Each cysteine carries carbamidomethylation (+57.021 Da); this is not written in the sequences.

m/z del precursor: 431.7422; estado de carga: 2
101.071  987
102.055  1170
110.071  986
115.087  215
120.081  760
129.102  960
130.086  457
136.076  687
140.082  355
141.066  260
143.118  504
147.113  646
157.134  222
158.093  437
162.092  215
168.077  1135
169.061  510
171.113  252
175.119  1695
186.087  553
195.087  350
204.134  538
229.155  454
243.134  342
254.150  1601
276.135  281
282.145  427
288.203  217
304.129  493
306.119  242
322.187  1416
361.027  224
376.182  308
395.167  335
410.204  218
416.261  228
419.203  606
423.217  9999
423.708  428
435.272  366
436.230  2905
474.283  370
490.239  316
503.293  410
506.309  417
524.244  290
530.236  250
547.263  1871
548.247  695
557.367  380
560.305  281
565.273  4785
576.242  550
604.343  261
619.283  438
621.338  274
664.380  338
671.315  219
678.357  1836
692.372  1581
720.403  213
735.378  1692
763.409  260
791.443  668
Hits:
1. ALLADGFR | probable
Elemental formula: C39H63N11O11 | Calculated mass: 861.4709 Da | Precursor mass error: -1.2 ppm | Explained intensity: 27% | Cleavages seen: 5 of 7 | Residues whose order the peaks leave open: A4-G6
Peak identities: 120.08 immonium F, 157.13 a2, 158.09 y1-NH3, 175.12 y1, 322.19 y2, 547.26 y5-H2O, 548.25 y5-NH3, 565.27 y5, 678.36 y6, 791.44 y7
Further peaks fit a co-eluting peptide: RFDAEATSLQR, charge 3, m/z 431.89; its peaks: 416.26 y3, 419.20 b3, 490.24 b4, 503.29 y4, 604.34 y5, 619.28 b5

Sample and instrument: The protein sample was treated with trypsin for digestion. Instrument and fragmentation method: Orbitrap Exploris 480, HCD.